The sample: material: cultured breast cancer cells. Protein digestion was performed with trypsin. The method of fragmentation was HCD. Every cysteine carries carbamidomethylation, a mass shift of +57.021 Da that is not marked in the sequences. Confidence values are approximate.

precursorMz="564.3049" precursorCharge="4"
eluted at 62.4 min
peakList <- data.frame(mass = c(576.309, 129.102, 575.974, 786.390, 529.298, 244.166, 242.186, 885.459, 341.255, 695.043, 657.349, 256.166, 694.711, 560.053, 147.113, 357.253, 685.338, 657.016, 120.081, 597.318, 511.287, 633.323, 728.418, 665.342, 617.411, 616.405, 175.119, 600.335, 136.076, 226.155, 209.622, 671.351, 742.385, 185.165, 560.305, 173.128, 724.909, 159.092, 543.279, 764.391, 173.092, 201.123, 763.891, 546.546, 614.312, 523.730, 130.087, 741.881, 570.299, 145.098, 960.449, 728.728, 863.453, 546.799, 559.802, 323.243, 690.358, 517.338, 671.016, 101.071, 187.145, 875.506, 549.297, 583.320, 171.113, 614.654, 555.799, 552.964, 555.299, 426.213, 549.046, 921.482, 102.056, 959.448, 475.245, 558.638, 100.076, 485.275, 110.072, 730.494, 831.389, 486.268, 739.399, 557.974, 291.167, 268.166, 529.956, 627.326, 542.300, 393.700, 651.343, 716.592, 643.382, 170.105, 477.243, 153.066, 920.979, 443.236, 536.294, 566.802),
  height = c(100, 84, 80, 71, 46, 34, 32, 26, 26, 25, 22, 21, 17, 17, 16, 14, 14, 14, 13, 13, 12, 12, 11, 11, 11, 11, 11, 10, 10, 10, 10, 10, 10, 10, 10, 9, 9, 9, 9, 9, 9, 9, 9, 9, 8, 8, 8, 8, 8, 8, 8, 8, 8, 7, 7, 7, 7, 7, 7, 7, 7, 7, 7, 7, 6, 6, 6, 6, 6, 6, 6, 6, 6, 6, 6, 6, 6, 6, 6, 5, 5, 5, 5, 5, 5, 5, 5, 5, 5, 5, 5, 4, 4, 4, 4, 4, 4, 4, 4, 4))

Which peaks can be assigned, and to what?
y1 +K	147.113
y2 +P	244.166
y3 +L	357.253
y5 +QD	600.335
y7 +FK	875.506
y10+++ +HEW	443.236
y13++ +IRE	863.453
y13+++	575.974
y14++ +D	920.979
y14+++	614.312
y15+++ +K	657.016
y16+++ +I	694.711
y17++++ +T	546.546
b2 +AT	173.092
b5 +IKD	529.298
b10++	597.318
b11++ +W	690.358
b12++ +F	763.891
b15+++ +KQD	633.323
b16+++ +L	671.016
y1-H2O	129.102
y1-NH3	130.087
y2-H2O	226.155
b3-H2O	268.166
b5-H2O	511.287
a2	145.098
prec-H2O++++	559.802
prec-NH3++++	560.053
internal KQDL	485.275
internal IREH	536.294
imm(Q)	101.071
imm(E)	102.056
imm(H)	110.072
imm(F)	120.081
imm(W)	159.092
y17++++ isotope	546.799
prec-NH3++++ isotope	560.305
y13+++ isotope	576.309
y15+++ isotope	657.349
b16+++ isotope	671.351
y16+++ isotope	695.043
b12++ isotope	764.391
y14++ isotope	921.482

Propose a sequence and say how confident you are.
1) ATIKDIREHEWFKQDLPK: 99%